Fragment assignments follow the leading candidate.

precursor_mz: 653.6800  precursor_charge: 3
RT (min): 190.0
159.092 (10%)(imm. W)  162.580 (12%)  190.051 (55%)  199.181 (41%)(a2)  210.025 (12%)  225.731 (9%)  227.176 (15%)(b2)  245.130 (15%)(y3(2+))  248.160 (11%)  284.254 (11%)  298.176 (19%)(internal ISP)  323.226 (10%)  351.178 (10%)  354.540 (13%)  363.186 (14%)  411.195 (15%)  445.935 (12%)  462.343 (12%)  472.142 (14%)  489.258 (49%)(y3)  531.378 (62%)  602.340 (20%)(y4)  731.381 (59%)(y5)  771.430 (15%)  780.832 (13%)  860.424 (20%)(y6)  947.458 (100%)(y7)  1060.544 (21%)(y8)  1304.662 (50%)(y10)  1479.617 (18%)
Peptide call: LISPLMPFISEELWQR
How sure: fairly confident
PTMs: none
Precursor error: -7.8 ppm
Share of listed intensity explained: 57%
Neutral mass: 1958.018 Da
Residues whose order the peaks leave open: S3-M6, P7-F8, W14-R16

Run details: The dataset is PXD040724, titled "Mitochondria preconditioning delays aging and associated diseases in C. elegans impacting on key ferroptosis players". Organism of origin: Caenorhabditis elegans. Conditions of this sample: material: whole worms; extract: tryptic digest of worm lysate. Proteins were digested with trypsin. Data acquired on Q Exactive.